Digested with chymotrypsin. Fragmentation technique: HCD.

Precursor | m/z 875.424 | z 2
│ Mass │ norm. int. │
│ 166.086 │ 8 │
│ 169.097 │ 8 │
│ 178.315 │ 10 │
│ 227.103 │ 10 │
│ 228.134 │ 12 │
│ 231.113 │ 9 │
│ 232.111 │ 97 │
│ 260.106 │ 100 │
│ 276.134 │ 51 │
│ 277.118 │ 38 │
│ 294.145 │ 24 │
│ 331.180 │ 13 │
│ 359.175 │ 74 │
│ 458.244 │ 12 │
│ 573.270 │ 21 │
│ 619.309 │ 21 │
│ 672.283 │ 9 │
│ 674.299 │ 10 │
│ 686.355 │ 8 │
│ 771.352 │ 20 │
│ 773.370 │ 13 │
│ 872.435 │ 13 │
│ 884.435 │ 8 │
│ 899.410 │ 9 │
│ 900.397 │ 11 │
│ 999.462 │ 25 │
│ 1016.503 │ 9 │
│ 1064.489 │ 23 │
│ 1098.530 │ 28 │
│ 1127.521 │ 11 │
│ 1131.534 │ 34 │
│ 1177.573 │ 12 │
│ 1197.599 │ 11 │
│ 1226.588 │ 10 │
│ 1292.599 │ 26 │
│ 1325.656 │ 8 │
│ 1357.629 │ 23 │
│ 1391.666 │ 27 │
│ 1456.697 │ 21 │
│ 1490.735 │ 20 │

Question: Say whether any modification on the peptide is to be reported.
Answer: Yes, as follows: carbamidomethylation on C1.

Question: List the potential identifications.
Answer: C(+57.02)VVVDISKDDPEVQF (prob. 0.99)

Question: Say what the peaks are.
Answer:
  260.11 b_2
  232.11 a_2
  359.18 b_3
  276.13 y_2-18
  277.12 y_2-17
  1131.53 b_10
  1391.67 y_12
  1292.60 y_11
  294.15 y_2
  1357.63 b_12
  1064.49 y_9
  619.31 y_5
  573.27 b_5
  1456.70 b_13
  1490.74 y_13
  331.18 a_3
  228.13 internal VQ
  458.24 b_4
  1177.57 y_10
  227.10 internal PE
  1016.50 b_9
  686.36 b_6
  166.09 y_1

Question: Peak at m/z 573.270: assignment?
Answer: m/z: 573.270 | Ion: b_5 | Description: the first 5 residues (CVVVD), charge 1+